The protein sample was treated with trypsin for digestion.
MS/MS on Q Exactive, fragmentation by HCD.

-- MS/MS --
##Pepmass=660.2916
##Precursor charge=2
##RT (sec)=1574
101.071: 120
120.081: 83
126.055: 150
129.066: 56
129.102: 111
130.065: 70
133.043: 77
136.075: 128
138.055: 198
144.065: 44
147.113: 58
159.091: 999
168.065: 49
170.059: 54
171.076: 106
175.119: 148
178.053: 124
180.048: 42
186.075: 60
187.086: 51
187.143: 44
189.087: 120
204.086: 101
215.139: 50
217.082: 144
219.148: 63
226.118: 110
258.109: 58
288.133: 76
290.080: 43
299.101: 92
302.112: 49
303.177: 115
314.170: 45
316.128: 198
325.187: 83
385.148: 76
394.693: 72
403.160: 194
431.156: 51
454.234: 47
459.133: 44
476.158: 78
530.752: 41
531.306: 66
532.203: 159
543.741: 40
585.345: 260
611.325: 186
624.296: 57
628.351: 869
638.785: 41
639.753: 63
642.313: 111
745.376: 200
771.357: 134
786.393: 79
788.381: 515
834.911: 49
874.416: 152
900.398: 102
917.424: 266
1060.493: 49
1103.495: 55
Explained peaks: y1+ (175.119) | y2+ (303.177) | y5+ (628.351) | y6+ (788.381) | y6++ (394.693) | y7+ (917.424) | y8+ (1103.495) | b2+ (217.082) | b3+ (403.160) | b4+ (532.203) | y5-NH3+ (611.325) | y6-NH3+ (771.357) | y7-NH3+ (900.398) | y8-NH3++ (543.741) | b3-H2O+ (385.148) | a2+ (189.087) | WE-CO internal (288.133) | EC[Carbamidomethyl] internal (290.080) | DW internal (302.112) | WE internal (316.128) | DWE internal (431.156) | WEC[Carbamidomethyl] internal (476.158) | Q immonium (101.071) | C(cam) immonium (133.043) | W immonium (159.091)
Proposed peptide: TDWEC[Carbamidomethyl]PGK[Carbamyl]QR [0.90]
Modified residues: carbamidomethylation on C5 and carbamylation on K8; Elemental formula: C54H82N18O19S; Theoretical neutral mass: 1318.5724 Da; Precursor mass error: -2.9 ppm; Bond coverage: 6 of 9; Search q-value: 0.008